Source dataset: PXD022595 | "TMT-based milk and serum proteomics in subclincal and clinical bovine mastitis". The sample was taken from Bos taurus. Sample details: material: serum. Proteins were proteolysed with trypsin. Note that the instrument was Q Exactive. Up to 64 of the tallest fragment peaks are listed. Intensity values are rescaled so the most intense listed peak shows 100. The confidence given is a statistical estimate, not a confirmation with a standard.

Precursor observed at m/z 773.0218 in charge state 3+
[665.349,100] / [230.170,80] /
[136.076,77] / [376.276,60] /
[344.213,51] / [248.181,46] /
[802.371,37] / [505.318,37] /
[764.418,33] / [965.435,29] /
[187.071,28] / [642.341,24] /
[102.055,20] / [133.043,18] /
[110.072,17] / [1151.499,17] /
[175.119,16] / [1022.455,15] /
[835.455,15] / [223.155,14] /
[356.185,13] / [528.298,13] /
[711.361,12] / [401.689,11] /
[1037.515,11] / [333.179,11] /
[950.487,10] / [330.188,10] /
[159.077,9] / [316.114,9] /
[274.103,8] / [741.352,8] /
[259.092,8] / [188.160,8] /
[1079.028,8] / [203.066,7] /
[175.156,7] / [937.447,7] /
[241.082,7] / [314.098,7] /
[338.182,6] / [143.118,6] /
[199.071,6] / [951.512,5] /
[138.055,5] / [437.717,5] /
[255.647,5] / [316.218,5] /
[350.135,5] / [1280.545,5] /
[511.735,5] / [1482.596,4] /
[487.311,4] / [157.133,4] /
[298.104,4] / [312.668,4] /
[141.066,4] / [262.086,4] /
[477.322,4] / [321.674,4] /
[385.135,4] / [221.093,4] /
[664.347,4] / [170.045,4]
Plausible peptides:
- (tmt)-NPSNC(cam)YGEESN(deam)AVC(cam)EK(tmt), secure
Modified residues: a TMT 6/10/11-plex tag on the N-terminus, carbamidomethylation on C5, deamidation on N11, carbamidomethylation on C14 and a TMT 6/10/11-plex tag on K16 | Molecular formula: C89[13C]8H151N23[15N]2O36S2 | Calculated monoisotopic mass: 2316.0404 Da | Share of listed intensity explained: 74% | Bonds covered: 14 of 15 | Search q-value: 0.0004 | Protein match: Alpha-2-macroglobulin (A2M, Q7SIH1) | Location: 274-289 | Protein's organism: Bos taurus | Order not shown by the fragments: P2-S3
Peak labels: Imm-E at 102.055; Imm-C(cam) at 133.043; Imm-Y at 136.076; internal GE-CO at 159.077; internal GE at 187.071; internal SN(deam) at 203.066; internal YG at 221.093; intact tag at 230.170; internal EE-H2O at 241.082; internal EE at 259.092; internal SN(deam)A at 274.103; internal GEE-H2O at 298.104; internal GEE at 316.114; a1 at 316.218; y3(2+) at 333.179; b1 at 344.213; internal YGE at 350.135; y1 at 376.276; y2-H2O at 487.311; y2 at 505.318; b3 at 528.298; b4 at 642.341; y3 at 665.349; y4 at 764.418; b5 at 802.371; y5 at 835.455; y6 at 950.487; b6 at 965.435; b7 at 1022.455; y7 at 1037.515; b8 at 1151.499; b9 at 1280.545; b11 at 1482.596